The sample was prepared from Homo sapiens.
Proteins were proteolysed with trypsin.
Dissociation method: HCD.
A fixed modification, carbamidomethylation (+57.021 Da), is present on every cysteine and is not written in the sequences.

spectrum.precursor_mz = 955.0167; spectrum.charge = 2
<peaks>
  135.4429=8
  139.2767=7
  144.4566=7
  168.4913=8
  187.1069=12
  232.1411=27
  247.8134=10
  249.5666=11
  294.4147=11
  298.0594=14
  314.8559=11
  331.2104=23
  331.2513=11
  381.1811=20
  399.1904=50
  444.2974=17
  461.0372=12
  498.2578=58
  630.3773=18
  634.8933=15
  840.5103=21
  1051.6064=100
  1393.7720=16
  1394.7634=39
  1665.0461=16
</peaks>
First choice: N(+0.98)VTTVLNDPNPIWLVGR
Estimated probability: 0.90
Elemental formula: C86H137N23O26
Precursor mass error: +4.4 ppm
Bonds covered: 7 of 16
Protein match: Transmembrane protein 231 (TMEM231, Q9H6L2)
Residues: 221-237
Taxon: Homo sapiens
Ions assigned: a(2) 187.1069; y(2) 232.1411; y(3) 331.2104; b(4)-18 399.1904; y(4) 444.2974; b(5)-18 498.2578; y(5) 630.3773; y(7) 840.5103; y(9) 1051.6064; y(12) 1393.7720